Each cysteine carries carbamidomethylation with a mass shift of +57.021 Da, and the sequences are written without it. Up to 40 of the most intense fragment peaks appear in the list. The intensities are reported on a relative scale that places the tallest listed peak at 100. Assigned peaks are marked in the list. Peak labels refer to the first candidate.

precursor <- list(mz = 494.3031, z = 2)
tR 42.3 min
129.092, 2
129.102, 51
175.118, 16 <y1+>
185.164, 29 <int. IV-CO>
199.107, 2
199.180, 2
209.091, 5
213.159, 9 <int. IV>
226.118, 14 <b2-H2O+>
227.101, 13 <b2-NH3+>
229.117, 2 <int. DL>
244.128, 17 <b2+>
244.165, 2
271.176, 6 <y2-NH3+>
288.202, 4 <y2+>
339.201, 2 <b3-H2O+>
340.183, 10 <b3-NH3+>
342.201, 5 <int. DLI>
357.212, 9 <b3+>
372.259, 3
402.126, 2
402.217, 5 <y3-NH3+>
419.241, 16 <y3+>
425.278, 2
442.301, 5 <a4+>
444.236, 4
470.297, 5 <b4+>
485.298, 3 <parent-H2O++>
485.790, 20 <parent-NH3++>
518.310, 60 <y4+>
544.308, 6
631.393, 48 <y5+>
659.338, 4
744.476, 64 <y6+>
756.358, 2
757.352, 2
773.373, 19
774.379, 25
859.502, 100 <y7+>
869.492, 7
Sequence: KDLIVMLR 99%
Mass error: -3.1 ppm | Matched intensity: 77% | Backbone bonds with an ion: 7 of 7 | Observed mass: 986.592 Da | Order not fixed by the main ion series: none

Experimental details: The sample under study is from Homo sapiens. Protease: trypsin. Note that fragmentation was by HCD.